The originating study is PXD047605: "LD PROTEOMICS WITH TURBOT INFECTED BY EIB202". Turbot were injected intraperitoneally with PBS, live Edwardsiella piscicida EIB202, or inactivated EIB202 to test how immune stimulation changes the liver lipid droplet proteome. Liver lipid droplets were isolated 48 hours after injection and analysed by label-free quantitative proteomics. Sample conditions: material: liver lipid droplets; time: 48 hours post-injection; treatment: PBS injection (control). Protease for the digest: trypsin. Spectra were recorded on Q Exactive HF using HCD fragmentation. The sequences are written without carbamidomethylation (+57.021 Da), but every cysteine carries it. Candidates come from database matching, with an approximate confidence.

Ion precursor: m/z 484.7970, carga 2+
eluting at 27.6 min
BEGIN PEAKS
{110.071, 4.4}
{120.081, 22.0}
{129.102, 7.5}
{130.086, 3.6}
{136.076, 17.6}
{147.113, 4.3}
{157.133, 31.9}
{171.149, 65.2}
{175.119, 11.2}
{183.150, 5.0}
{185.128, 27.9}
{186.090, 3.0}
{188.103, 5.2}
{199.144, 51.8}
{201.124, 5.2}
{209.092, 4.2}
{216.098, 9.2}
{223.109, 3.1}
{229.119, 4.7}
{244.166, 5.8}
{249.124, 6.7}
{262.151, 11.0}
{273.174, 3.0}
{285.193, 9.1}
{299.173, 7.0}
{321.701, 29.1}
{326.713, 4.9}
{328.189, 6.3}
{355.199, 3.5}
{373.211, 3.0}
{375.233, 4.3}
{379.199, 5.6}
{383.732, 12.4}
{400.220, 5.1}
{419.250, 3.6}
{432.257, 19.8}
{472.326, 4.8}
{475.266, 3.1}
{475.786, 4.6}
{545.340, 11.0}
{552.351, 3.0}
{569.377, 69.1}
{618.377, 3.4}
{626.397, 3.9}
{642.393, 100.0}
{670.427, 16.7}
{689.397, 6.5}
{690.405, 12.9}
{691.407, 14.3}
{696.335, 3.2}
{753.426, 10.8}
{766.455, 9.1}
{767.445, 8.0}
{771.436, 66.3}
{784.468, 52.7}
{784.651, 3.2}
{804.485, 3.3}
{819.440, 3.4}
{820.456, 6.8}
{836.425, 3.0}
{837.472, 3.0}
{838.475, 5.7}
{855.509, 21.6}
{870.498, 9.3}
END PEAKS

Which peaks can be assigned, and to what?
157.133 = a2 | 175.119 = y1 | 185.128 = b2 | 285.193 = y5++ | 299.173 = b3 | 326.713 = y6-H2O++ | 383.732 = y7-H2O++ | 400.220 = b4 | 419.250 = y8-H2O++ | 472.326 = y4 | 475.786 = precursor-H2O++ | 552.351 = y5-NH3 | 569.377 = y5 | 670.427 = y6 | 766.455 = y7-H2O | 767.445 = y7-NH3 | 784.468 = y7 | 838.475 = y8-NH3 | 855.509 = y8

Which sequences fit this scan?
{"LANTPALLR": "99%"}
Probably co-isolated: VVEPLGLSR/2 at m/z 485.29, with 199.144 = b2 | 262.151 = y2 | 328.189 = b3 | 375.233 = y3 | 432.257 = y4 | 545.340 = y5 | 642.393 = y6 | 771.436 = y7